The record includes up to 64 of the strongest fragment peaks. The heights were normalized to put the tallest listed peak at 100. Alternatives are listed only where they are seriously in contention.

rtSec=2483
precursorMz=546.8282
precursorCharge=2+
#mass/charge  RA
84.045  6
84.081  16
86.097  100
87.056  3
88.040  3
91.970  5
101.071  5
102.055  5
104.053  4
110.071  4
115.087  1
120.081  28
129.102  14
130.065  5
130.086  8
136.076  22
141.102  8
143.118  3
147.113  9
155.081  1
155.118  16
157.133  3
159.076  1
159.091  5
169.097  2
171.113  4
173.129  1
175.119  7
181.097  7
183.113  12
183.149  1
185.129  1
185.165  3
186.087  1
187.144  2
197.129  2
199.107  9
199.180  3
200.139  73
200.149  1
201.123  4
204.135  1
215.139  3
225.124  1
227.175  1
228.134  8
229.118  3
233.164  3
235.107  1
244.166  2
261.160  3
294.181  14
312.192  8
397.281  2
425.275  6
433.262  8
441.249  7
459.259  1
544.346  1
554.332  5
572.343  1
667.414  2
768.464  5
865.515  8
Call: NIPTILFFK
Conf.: about even
Close rivals: NIPTLLFFK [about even]
Measured neutral mass: 1091.642 Da
Fragment ions (best match): 86.097 (imm L/I) | 200.139 (a2) | 120.081 (imm F) | 84.081 (imm K-NH3) | 129.102 (y1-H2O) | 294.181 (y2) | 147.113 (y1) | 199.107 (internal PT) | 228.134 (b2) | 433.262 (y7^2) | 312.192 (internal IPT) | 130.086 (y1-NH3) | 865.515 (y7) | 441.249 (y3) | 181.097 (internal PT-H2O) | 425.275 (internal IPTI) | 554.332 (y4) | 768.464 (y6) | 171.113 (internal PT-CO) | 261.160 (internal LF) | 215.139 (internal TI) | 233.164 (internal LF-CO) | 199.180 (internal IL-CO) | 87.056 (a1) | 187.144 (internal TI-CO) | 667.414 (y5) | 197.129 (internal TI-H2O) | 227.175 (internal IL) | 572.343 (internal PTILF)

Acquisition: Enzyme: trypsin. Data were collected with HCD fragmentation on Q Exactive.